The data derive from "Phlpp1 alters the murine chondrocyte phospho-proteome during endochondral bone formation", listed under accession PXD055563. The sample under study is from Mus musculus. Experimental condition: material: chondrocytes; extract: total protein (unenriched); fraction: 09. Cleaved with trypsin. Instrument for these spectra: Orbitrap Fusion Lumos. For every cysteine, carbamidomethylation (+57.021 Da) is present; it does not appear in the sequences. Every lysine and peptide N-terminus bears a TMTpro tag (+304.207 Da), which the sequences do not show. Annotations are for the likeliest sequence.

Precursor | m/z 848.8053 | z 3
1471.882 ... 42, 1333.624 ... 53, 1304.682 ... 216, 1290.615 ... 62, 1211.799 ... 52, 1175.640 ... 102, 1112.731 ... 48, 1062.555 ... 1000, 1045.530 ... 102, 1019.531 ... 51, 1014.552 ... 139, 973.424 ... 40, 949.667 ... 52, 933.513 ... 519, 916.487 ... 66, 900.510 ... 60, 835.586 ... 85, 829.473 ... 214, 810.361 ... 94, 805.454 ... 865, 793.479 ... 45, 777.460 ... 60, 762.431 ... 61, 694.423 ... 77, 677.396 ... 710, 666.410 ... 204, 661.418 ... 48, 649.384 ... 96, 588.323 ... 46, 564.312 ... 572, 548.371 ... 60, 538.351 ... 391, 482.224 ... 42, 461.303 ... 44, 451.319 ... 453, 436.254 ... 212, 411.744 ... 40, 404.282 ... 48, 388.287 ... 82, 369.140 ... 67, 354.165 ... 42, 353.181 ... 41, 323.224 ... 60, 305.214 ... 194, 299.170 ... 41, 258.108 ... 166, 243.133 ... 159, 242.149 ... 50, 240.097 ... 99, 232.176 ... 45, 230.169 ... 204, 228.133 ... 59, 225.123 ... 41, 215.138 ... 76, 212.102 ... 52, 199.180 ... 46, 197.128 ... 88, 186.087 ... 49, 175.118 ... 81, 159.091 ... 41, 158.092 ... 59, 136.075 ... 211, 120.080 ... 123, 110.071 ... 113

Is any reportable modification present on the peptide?
No, nothing to report.

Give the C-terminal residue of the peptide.
It is lysine (K).

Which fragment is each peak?
imm(Y) (136.08), internal-NA-28 (158.09), internal-NA (186.09), internal-EL-28 (215.14), internal-EL-18 (225.12), internal-LN (228.13), internal-QE-18 (240.10), internal-QL (242.15), internal-EL (243.13), internal-QE (258.11), internal-LNA (299.17), whole tag (305.21), b1 (436.25), y1 (451.32), y2 (538.35), b2 (564.31), y3-17 (649.38), y3 (666.41), b3 (677.40), a4 (777.46), b4 (805.45), y4 (829.47), y5 (900.51), b5-17 (916.49), b5 (933.51), y6 (1014.55), b6-17 (1045.53), b6 (1062.56), b7 (1175.64), b8 (1304.68)

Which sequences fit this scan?
MQLQQELELLNAYQSK
Confidence: 0.99